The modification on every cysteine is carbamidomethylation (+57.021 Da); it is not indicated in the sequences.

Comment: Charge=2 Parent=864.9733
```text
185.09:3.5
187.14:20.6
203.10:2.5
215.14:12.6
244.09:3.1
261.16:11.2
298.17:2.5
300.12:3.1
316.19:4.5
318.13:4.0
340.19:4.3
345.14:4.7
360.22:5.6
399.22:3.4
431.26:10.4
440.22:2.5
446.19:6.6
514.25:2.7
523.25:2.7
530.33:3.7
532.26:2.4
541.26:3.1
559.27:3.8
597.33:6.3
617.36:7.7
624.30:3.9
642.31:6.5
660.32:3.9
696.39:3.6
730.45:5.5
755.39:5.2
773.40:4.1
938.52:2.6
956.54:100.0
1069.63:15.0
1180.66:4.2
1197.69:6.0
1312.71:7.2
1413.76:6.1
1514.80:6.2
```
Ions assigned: 261.16 y3 +GGK, 360.22 y4 +V, 431.26 y5 +A, 530.33 y6 +V, 617.36 y7 +S, 730.45 y8 +L, 956.54 y10 +PE, 1069.63 y11 +L, 1197.69 y12 +Q, 1312.71 y13 +D, 1413.76 y14 +T, 1514.80 y15 +T, 215.14 b2 +TI, 316.19 b3 +T, 532.26 b5 +TD, 660.32 b6 +Q, 773.40 b7 +L, 938.52 y10-H2O, 1180.66 y12-NH3, 298.17 b3-H2O, 399.22 b4-H2O, 514.25 b5-H2O, 642.31 b6-H2O, 755.39 b7-H2O, 187.14 a2, 185.09 TT-H2O internal, 203.10 TT internal, 244.09 DQ internal, 300.12 TTD-H2O internal, 318.13 TTD internal, 340.19 LPE internal, 345.14 TDQ internal, 446.19 TTDQ internal, 597.33 PELSVA internal
Interpretation: TITTDQLPELSVAVGGK
Confidence: confident
Monoisotopic mass: 1727.9305 Da
Explained intensity: 94%
Bonds covered: 12 of 16
Protein: Peptidase A1 domain-containing protein (SMACR_07843, A0A8S8ZLD4)
Species: Sordaria macrospora
Neutral mass: 1727.932 Da
Order not shown by the fragments: T1-I2, P8-E9, G15-K17

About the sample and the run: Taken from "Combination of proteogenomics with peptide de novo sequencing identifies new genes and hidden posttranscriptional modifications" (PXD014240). Sample organism: Sordaria macrospora. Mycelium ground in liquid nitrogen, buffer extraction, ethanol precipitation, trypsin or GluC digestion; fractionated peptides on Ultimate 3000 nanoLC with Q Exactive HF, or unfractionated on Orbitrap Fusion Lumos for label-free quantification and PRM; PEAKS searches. The sample: strain: R19027 (wild type); genotype: wild type; genome: PRJNA391581; material: mycelium; time: 7 days; medium: BMM liquid medium; method: trypsin digestion, pH 8. Digestion was done with trypsin.